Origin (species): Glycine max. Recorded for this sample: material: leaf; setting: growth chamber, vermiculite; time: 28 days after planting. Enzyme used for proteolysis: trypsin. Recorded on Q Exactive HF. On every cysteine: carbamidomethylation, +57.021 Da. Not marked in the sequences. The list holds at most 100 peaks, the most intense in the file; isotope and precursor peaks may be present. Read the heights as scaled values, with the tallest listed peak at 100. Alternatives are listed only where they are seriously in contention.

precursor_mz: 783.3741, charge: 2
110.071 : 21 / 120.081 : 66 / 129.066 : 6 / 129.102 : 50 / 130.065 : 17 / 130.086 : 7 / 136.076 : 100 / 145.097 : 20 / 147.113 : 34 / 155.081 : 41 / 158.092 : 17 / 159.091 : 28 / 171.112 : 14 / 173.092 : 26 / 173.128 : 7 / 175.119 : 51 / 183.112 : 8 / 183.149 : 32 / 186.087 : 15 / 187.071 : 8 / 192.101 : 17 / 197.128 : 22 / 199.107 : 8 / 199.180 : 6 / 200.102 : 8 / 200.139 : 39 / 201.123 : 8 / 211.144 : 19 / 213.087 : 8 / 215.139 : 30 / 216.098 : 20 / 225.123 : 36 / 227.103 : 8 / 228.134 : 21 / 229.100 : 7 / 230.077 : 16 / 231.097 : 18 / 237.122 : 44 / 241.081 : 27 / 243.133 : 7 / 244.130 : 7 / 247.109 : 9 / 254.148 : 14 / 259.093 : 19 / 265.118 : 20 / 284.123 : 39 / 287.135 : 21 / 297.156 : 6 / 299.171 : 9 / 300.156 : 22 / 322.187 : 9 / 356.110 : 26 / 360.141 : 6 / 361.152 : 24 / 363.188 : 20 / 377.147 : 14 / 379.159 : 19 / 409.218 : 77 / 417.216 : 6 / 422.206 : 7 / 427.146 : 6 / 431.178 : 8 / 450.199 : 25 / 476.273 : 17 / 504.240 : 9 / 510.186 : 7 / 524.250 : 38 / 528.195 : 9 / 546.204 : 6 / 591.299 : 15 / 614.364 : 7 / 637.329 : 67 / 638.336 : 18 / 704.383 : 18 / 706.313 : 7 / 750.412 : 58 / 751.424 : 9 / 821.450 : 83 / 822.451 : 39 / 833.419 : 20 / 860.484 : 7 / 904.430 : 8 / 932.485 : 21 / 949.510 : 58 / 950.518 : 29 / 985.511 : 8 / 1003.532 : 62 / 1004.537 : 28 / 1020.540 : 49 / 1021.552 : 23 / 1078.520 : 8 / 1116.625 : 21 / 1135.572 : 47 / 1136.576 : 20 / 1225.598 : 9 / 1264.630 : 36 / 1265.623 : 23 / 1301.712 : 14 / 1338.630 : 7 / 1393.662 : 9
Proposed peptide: ATEEDAQAIIDSFR
Est. probability: 99%
Formula: C66H104N18O26 | Matched intensity: 45% | Backbone bonds with an ion: 11 of 13 | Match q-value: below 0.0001
Peaks accounted for: 821.450 is y7, 409.218 is y3, 637.329 is y5, 120.081 is imm(F), 750.412 is y6, 949.510 is y8, 175.119 is y1, 1020.540 is y9, 1135.572 is y10, 155.081 is b2-H2O, 822.451 is y7 isotope, 284.123 is b3-H2O, 524.250 is y4, 950.518 is y8 isotope, 241.081 is internal EE-H2O, 173.092 is b2, 1021.552 is y9 isotope, 932.485 is y8-NH3, 1136.576 is y10 isotope, 145.097 is a2, 259.093 is internal EE, 638.336 is y5 isotope, 231.097 is internal TE, 158.092 is y1-NH3, 322.187 is y2, 1393.662 is y12, 528.195 is b5-H2O, 213.087 is internal TE-H2O, 200.102 is internal AQ, 187.071 is internal DA, 431.178 is b4, 360.141 is internal TEE, 546.204 is b5
Looks chimeric with: YTNALGLELDLTDK (2+, m/z 783.41): 147.113 is y1, 265.118 is b2, 363.188 is y3, 379.159 is b3, 450.199 is b4, 476.273 is y4, 591.299 is y5, 704.383 is y6, 833.419 is y7, 1003.532 is y9